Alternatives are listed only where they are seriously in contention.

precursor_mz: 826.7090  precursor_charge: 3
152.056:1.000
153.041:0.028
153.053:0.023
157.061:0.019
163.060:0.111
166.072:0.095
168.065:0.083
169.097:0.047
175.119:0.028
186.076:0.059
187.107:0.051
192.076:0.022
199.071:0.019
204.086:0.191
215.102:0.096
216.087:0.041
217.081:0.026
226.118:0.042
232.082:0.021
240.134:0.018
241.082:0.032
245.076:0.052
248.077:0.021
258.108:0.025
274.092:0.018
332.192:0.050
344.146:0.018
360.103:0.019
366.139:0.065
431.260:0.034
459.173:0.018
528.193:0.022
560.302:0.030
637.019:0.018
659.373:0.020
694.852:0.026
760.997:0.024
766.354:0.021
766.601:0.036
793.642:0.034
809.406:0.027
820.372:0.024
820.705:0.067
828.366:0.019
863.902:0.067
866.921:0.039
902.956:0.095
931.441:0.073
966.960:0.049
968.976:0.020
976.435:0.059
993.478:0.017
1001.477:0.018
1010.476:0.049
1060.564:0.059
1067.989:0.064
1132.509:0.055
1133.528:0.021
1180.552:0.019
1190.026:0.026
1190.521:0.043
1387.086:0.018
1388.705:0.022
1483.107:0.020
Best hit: VDEDSAEDTQSNDGKEVVEVGQK
Conf.: 0.99
Modifications: none
Chemical formula: C99H160N28O46
Calculated mass: 2477.1041 Da
Precursor error: +0.4 ppm
Matched intensity: 26%
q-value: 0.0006
Observed mass: 2477.105 Da
Residues the ladder does not order: T9-Q10, S11-V17, G21-K23
Assigned peaks: a2 (187.107), b2 (215.102), y3 (332.192), b3 (344.146), internal DED (360.103), y4 (431.260), b4 (459.173), b5-H2O (528.193), y5 (560.302), y6 (659.373), y13++ (694.852), y15++ (809.406), prec-H2O+++ (820.705), y16++ (866.921), y17++ (931.441), y18++ (966.960), y19-H2O++ (1001.477), y19++ (1010.476), y20++ (1067.989), y21++ (1132.509), y22++ (1190.026), y22++ isotope (1190.521), y13 (1388.705)

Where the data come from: Cleaved with trypsin. Precursor fragmentation: HCD.